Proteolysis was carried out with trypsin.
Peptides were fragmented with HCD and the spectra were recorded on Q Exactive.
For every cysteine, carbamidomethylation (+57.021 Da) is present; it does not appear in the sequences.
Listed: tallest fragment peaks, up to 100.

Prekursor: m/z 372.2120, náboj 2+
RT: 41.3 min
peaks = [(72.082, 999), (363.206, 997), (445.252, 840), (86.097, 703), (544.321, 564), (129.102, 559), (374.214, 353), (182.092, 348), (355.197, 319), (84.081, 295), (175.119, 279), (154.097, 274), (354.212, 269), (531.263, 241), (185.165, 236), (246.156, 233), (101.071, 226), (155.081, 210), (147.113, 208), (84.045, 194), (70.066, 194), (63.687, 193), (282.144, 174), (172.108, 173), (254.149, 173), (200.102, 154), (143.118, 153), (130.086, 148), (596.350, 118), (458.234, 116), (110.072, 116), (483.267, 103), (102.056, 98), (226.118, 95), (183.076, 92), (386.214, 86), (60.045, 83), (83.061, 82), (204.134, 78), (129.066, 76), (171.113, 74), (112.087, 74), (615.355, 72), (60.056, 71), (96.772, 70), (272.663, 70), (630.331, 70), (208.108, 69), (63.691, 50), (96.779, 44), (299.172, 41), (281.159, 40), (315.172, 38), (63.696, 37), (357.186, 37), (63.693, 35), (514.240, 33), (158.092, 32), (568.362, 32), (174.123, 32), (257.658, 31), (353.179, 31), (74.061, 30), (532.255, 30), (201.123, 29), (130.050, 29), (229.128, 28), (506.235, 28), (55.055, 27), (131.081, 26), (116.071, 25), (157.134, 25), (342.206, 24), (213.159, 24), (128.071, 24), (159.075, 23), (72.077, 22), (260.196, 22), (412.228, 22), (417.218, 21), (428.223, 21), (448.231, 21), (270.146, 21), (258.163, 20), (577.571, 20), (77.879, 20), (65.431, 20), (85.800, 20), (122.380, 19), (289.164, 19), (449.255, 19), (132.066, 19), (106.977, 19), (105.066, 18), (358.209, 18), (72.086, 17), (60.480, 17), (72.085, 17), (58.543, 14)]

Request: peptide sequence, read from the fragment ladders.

The precursor at m/z 372.2120, charge 2+, has a neutral mass of 742.409 Da.

y ions, from the C-terminus, starting at water plus a proton (19.018):
y1 175.119: +156.101 = R
y2 246.156: +71.037 = A
y3 374.214: +128.058 = Q
y4 445.252: +71.038 = A
y5 544.321: +99.069 = V
y6 615.355: +71.034 = A
Spacing between the final y ion and MH+: 128.06 = Q

The b ions, taken from the N-terminus, build up from a proton (1.007):
b2 200.102: +199.095 = a gap that could be A + Q
b3 299.172: +99.070 = V

For the matched peptide, QAVAQAR, the calculated mass is 742.409 Da.

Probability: 0.99
Fragment annotation: 175.119 (y_1), 246.156 (y_2), 374.214 (y_3), 445.252 (y_4), 544.321 (y_5), 272.663 (y_5(2+)), 615.355 (y_6), 200.102 (b_2), 299.172 (b_3), 158.092 (y_1-NH3), 229.128 (y_2-NH3), 357.186 (y_3-NH3), 428.223 (y_4-NH3), 182.092 (b_2-H2O), 183.076 (b_2-NH3), 281.159 (b_3-H2O), 282.144 (b_3-NH3), 353.179 (b_4-NH3), 101.071 (a_1), 172.108 (a_2), 363.206 (precursor-H2O(2+)), 143.118 (int(AV-CO)), 171.113 (int(AV)), 72.082 (imm(V)), 84.045 (imm(Q-NH3)), 112.087 (imm(R-NH3))